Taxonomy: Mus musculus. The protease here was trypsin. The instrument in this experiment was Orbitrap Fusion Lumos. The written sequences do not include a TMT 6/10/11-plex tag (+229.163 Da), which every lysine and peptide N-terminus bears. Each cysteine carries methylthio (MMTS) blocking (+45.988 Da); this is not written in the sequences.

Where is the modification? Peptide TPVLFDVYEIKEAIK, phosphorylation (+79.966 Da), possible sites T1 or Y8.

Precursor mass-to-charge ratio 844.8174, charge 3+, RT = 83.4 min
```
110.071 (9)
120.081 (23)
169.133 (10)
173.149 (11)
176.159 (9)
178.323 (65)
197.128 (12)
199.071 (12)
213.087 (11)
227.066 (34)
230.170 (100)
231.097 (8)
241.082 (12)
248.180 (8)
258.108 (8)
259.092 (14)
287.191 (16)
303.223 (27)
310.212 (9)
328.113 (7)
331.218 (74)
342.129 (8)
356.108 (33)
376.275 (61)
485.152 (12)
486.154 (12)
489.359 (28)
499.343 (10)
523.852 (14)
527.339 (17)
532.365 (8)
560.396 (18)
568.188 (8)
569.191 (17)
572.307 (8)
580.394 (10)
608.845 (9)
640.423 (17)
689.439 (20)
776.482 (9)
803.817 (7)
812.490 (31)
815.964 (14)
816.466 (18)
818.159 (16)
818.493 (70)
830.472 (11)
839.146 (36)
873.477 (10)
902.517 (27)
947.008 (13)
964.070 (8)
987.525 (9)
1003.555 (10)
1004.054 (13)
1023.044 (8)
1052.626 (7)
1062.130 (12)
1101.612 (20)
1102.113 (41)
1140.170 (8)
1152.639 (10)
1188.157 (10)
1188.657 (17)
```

The ions b1 at 331.218, b6 at 902.517 and y14++ at 1101.612 fit Y8 and not T1. The site of modification is Y8; the peptide is TPVLFDVY(+79.97)EIKEAIK.

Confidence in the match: almost certain
Fragment annotation:
- 120.08: imm F
- 230.17: whole tag
- 303.22: a1
- 310.21: internal-PVL
- 331.22: b1
- 376.28: y1
- 489.36: y2
- 499.34: a3
- 523.85: y5++
- 527.34: b3
- 560.40: y3
- 572.31: internal-PVLFD
- 580.39: y6++
- 640.42: b4
- 689.44: y4
- 815.96: y9++
- 816.47: y9++ isotope
- 839.15: precursor-NH3+++
- 873.48: y10++
- 902.52: b6
- 947.01: y11++
- 1003.56: y12++
- 1004.05: y12++ isotope
- 1101.61: y14++
- 1102.11: y14++ isotope